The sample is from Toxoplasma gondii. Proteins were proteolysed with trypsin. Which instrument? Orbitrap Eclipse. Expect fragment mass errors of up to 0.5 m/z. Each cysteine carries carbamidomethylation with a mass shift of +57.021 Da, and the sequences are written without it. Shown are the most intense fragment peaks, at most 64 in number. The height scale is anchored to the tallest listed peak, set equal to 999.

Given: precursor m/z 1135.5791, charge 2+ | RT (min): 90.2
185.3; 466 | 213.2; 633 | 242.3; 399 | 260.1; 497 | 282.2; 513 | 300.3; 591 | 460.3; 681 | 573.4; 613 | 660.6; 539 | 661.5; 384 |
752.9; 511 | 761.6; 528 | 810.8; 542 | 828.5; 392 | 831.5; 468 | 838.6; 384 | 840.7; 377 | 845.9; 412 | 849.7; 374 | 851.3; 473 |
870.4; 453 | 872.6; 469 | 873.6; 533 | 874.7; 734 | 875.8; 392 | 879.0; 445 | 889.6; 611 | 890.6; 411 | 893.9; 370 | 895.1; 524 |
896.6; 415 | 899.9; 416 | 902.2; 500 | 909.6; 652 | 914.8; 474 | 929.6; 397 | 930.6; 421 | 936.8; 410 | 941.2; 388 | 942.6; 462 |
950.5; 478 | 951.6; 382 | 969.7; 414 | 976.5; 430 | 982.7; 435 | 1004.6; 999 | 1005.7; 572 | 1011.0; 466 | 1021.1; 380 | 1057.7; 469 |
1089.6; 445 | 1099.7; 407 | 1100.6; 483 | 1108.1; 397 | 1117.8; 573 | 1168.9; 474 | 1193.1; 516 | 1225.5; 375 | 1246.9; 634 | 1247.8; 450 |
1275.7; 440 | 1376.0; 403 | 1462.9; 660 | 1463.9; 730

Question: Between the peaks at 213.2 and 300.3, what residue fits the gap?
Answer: The gap amounts to 87.1; the matching residue is serine (S) at residue mass 87.0.

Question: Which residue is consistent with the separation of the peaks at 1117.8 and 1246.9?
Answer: The gap comes to 129.1. The residue that fits is glutamate (E), residue mass 129.0.

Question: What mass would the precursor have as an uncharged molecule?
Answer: It is 2269.144 Da, since (m/z − 1.00728) × 2 gives that value.

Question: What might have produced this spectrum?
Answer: {"VISLTFM[+15.9949]SEELDQTSLAELK": "99%"}

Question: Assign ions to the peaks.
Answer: y2 = 260.1 | y4 = 460.3 | y5 = 573.4 | y6 = 660.6 | y7 = 761.6 | y8 = 889.6 | y9 = 1004.6 | y10 = 1117.8 | y11 = 1246.9 | y12 = 1376.0 | y13 = 1462.9 | y15^2 = 879.0 | y16^2 = 929.6 | b2 = 213.2 | b3 = 300.3 | y2-H2O = 242.3 | a2 = 185.3 | y8 13C = 890.6 | y9 13C = 1005.7 | y11 13C = 1247.8 | y13 13C = 1463.9

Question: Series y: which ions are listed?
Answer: y2, y4, y5, y6, y7, y8, y9, y10, y11, y12, y13, y15 and y16.

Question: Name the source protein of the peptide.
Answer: Alpha-carbonic anhydrase domain-containing protein (TGME49_297070, S8FBC4), residues 315 to 334.

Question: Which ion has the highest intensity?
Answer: The ion y9 gives the peak at m/z 1004.6; it corresponds to the last 9 residues (DQTSLAELK), charge 1+.

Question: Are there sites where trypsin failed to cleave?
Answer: No.